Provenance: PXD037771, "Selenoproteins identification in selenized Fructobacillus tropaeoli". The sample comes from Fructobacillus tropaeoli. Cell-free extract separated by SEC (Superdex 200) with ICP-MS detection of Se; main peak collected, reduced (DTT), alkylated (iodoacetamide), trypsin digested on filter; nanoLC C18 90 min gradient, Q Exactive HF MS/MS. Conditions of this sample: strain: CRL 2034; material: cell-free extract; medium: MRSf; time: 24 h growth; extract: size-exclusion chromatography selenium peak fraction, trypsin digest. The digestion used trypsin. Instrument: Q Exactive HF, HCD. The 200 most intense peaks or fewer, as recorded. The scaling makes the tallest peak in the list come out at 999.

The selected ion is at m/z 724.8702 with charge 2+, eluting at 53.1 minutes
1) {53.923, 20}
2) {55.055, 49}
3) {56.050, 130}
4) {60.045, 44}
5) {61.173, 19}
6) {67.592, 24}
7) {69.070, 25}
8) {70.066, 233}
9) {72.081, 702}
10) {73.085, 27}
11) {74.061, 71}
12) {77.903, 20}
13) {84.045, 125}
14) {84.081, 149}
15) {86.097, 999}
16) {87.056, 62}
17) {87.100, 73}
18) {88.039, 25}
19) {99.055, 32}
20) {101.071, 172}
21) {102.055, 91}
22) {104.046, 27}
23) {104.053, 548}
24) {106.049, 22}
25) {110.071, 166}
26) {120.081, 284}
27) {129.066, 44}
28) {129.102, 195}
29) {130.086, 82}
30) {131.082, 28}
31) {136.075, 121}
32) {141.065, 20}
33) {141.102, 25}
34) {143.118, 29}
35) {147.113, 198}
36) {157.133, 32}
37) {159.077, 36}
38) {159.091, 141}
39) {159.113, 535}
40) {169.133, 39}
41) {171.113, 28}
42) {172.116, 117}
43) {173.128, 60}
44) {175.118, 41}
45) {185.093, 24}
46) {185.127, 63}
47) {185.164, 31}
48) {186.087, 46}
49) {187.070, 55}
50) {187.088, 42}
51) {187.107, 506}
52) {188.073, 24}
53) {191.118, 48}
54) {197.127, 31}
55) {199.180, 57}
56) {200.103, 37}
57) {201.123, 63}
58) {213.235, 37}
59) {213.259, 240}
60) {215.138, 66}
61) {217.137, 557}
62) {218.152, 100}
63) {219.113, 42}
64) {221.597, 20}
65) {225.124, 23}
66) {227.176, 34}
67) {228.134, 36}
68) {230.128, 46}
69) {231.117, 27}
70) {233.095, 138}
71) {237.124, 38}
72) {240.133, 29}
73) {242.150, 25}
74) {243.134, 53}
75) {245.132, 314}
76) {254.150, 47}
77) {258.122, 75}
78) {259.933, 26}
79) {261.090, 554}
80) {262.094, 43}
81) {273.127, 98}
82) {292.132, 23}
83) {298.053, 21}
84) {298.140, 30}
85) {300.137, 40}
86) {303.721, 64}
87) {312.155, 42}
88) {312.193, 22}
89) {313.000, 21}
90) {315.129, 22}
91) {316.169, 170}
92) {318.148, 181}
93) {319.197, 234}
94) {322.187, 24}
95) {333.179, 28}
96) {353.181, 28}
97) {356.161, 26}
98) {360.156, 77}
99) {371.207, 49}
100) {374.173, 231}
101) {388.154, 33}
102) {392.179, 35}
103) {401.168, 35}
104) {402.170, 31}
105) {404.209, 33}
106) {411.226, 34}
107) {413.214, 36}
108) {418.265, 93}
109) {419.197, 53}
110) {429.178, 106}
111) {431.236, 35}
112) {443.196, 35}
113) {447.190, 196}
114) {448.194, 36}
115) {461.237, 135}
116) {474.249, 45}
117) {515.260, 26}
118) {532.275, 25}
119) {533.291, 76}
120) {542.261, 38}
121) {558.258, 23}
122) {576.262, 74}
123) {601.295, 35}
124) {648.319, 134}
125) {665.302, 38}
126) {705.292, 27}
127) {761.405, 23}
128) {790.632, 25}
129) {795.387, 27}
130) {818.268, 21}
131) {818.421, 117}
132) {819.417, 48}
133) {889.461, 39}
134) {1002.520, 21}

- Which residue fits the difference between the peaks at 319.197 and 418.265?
  Gap: 99.068 | Match: valine (V) | Residue mass: 99.068

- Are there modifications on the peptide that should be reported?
  Yes, as follows: deamidation on N9.

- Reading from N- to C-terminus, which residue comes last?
  The residue is lysine (K).

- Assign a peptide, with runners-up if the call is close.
  SVMELAGIN(+0.98)DVTAK [99%]

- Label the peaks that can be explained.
  a1+ = 60.045 | imm V = 72.081 | imm V iso1 = 73.085 | imm T = 74.061 | imm E-H2O = 84.045 | imm K-NH3 = 84.081 | imm L/I = 86.097 | imm L/I iso1 = 87.100 | imm D = 88.039 | int AG-CO = 101.071 | imm E = 102.055 | imm M = 104.053 | int AG = 129.066 | y1-H2O+ = 129.102 | y1-NH3+ = 130.086 | int GI-CO = 143.118 | y1+ = 147.113 | int LA-CO = 157.133 | a2+ = 159.113 | int GI = 171.113 | int LA = 185.127 | b2+ = 187.107 | y2-NH3+ = 201.123 | int EL-CO = 215.138 | y2+ = 218.152 | int EL-H2O = 225.124 | int VM = 231.117 | int ME-CO = 233.095 | int LAG = 242.150 | int EL = 243.134 | int ME = 261.090 | int ME iso1 = 262.094 | b3-H2O+ = 300.137 | b3+ = 318.148 | y3+ = 319.197 | int MEL-H2O = 356.161 | int VME = 360.156 | int MEL = 374.173 | int GIN(+0.98)D = 401.168 | y4+ = 418.265 | a4+ = 419.197 | b4-H2O+ = 429.178 | b4+ = 447.190 | b4+ iso1 = 448.194 | y5+ = 533.291 | b5-H2O+ = 542.261 | y6+ = 648.319 | y7+ = 761.405 | y8+ = 818.421 | y8+ iso1 = 819.417 | y9+ = 889.461